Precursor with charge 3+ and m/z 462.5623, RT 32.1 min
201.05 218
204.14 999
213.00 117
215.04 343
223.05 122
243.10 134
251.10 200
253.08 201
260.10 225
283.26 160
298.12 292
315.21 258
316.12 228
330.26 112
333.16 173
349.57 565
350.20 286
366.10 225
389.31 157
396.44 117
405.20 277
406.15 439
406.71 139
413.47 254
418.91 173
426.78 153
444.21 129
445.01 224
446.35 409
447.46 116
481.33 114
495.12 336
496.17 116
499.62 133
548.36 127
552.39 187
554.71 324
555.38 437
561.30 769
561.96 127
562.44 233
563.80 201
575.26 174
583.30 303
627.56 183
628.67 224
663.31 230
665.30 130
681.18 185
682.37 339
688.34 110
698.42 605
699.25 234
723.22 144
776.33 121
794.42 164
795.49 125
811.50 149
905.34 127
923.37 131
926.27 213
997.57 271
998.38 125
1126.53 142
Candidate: MKEADIHDLEGK
Confidence: 50%
Next best: MKEADLHDLEGK, 50%
Leucine and isoleucine cannot be told apart here.
Explained peaks, assuming the first:
mz,ion
204.14,y2
260.10,b2
315.21,y3-H2O
333.16,y3
349.57,y6++
389.31,b3
406.15,y7++
413.47,b7++
446.35,y4
447.46,y4 M+1
499.62,y9++
561.30,y5
563.80,y10++
575.26,b5
688.34,b6
698.42,y6
699.25,y6 M+1
794.42,y7-NH3
811.50,y7
997.57,y9
998.38,y9 M+1
1126.53,y10

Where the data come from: The sample was obtained from Arabidopsis thaliana. The proteins had been digested by trypsin. Instrument and fragmentation method: Orbitrap Fusion, HCD. The fragment scans are low resolution (about ±0.5 m/z).